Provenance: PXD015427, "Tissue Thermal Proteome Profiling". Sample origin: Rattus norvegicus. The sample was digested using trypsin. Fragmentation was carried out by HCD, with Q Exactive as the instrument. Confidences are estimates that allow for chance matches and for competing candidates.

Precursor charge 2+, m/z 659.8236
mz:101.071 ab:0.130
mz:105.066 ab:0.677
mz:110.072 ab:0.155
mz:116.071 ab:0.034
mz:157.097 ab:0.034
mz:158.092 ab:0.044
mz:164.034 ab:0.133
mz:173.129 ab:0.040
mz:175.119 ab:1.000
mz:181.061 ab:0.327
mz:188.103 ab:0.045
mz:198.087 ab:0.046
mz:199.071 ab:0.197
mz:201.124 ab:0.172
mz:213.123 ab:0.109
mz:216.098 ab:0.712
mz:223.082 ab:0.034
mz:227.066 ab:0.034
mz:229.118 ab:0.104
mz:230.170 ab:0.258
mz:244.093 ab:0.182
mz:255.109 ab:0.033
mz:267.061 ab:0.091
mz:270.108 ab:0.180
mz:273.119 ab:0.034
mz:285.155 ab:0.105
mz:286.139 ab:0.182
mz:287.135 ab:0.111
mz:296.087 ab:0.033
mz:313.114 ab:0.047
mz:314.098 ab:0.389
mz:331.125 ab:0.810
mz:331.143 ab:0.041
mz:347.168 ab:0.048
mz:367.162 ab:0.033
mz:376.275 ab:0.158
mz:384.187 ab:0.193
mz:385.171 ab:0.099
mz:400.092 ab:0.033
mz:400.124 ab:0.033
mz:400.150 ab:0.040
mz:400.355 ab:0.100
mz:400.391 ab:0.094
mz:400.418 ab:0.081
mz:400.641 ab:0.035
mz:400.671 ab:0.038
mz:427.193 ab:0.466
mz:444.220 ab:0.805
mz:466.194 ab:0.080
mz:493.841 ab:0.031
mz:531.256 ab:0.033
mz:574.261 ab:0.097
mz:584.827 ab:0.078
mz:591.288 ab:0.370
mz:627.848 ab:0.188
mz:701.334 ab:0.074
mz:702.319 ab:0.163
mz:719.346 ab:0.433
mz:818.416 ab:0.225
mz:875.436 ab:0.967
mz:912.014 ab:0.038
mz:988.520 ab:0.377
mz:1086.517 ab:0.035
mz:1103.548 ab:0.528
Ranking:
#1 SQDLGVQFPGDR, very strong, 99%
Mods: none | Calculated monoisotopic mass: 1317.6313 Da | Precursor error: +1.0 ppm | Share of listed intensity explained: 64% | Backbone bonds with an ion: 8 of 11 | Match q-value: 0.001 | Protein: Protein capicua homolog (Cic, A0A8I6APH0) | Location: 224-235 | Species: Rattus norvegicus | Neutral mass: 1317.633 Da
Explained peaks:
101.071: Q immonium
157.097: int(GV)
158.092: y1-NH3
175.119: y1
188.103: a2
198.087: b2-H2O
199.071: b2-NH3
201.124: int(DL-CO)
216.098: b2
229.118: int(DL)
244.093: int(QD)
270.108: int(PGD)
273.119: y2-NH3
285.155: int(GVQ)
286.139: int(DLG)
313.114: b3-H2O
314.098: b3-NH3
331.125: b3
347.168: y3
427.193: y4-NH3
444.220: y4
574.261: y5-NH3
591.288: y5
701.334: y6-H2O
702.319: y6-NH3
719.346: y6
818.416: y7
988.520: y9
1086.517: y10-NH3
1103.548: y10